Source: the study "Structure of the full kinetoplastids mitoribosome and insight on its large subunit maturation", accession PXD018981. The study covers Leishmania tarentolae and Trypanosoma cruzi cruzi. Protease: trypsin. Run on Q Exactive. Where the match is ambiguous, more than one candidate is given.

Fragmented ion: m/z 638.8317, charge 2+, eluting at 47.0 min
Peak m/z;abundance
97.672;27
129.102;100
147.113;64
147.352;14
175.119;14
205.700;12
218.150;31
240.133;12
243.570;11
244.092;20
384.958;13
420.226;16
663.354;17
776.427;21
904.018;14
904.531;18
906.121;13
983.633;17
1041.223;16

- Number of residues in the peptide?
  12 residues long.

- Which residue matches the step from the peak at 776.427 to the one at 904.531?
  Here the gap is 128.104, a match for lysine (K) with its residue mass of 128.095.

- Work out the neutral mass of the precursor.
  In daltons, 1275.649, from (m/z − 1.00728) × 2.

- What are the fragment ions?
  [(147.113, "y1+"), (218.150, "y2+"), (420.226, "y4+"), (663.354, "y6+"), (776.427, "y7+"), (904.531, "y8+"), (244.092, "b3+"), (129.102, "y1-H2O+")]

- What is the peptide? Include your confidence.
  GDAEKLKDAMAK
Chance of being right: 99%

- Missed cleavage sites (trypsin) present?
  Yes: after K5 and K7 (2 in all).

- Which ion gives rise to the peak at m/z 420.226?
  m/z 420.226 is identified as y4+, representing the last 4 residues (AMAK), charge 1+.